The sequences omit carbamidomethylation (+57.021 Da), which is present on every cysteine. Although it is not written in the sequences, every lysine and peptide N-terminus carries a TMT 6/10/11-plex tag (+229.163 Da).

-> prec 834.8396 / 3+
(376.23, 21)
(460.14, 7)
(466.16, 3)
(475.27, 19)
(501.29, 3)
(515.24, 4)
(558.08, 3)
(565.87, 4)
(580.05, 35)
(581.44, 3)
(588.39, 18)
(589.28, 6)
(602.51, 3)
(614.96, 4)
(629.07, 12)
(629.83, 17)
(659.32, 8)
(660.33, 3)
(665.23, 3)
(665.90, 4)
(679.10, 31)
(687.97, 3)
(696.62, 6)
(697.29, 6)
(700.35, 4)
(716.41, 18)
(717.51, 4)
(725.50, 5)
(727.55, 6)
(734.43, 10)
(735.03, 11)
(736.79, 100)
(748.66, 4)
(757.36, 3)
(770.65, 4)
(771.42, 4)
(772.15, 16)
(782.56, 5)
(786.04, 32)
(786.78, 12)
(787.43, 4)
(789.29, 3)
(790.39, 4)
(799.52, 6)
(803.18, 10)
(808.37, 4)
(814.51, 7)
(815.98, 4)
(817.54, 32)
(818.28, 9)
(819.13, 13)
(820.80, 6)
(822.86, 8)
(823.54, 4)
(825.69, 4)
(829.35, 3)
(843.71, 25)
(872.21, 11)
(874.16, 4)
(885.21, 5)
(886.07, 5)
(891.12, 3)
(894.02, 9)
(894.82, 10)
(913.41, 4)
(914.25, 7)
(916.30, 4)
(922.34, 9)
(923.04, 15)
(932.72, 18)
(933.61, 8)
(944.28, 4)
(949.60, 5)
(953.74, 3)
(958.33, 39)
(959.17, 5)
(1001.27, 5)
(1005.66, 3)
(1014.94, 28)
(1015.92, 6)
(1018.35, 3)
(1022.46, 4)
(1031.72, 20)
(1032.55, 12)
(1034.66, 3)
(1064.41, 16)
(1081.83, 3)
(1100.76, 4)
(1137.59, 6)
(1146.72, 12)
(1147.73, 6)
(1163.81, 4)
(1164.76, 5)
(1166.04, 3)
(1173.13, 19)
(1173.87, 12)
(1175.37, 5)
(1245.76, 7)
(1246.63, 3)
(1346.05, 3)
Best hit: TELKVEVVDVDTGALVK
Est. probability: 99%
Mods: only the fixed ones
Elemental formula: C104[13C]12H199N22[15N]3O34
Precursor mass error: +1.8 ppm
Intensity explained: 60%
From protein: Uncharacterized protein (PAPYR_1508, A0ABQ8URS9)
Residues: 226-242
Neutral mass: 2501.497 Da
Stretches of unproven order: T1-E2, L3-K4, V5-E6
Fragment matches: 736.79 [b9^2], 958.33 [b14^2], 580.05 [b6^2], 817.54 [y6], 786.04 [b10^2], 679.10 [b8^2], 1014.94 [b15^2], 843.71 [b11^2], 376.23 [y1], 1031.72 [y8], 475.27 [y2], 716.41 [y5], 932.72 [y7], 588.39 [y3], 629.83 [b7^2], 1064.41 [b16^2], 1032.55 [y8 13C], 786.78 [y13^2], 1146.72 [y9], 894.02 [b12^2], 922.34 [b13^2], 933.61 [y7 13C], 659.32 [y4], 460.14 [b2], 1245.76 [y10], 1147.73 [y9 13C], 589.28 [y3 13C], 799.52 [y6-18], 717.51 [y5 13C], 1246.63 [y10 13C], 660.33 [y4 13C]

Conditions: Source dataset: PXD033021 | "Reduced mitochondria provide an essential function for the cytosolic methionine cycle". Organism of origin: Paratrimastix pyriformis. Proteolysis: trypsin. Instrument: Orbitrap Fusion, CID. Fragments were measured at unit resolution, so match them within 0.5 m/z.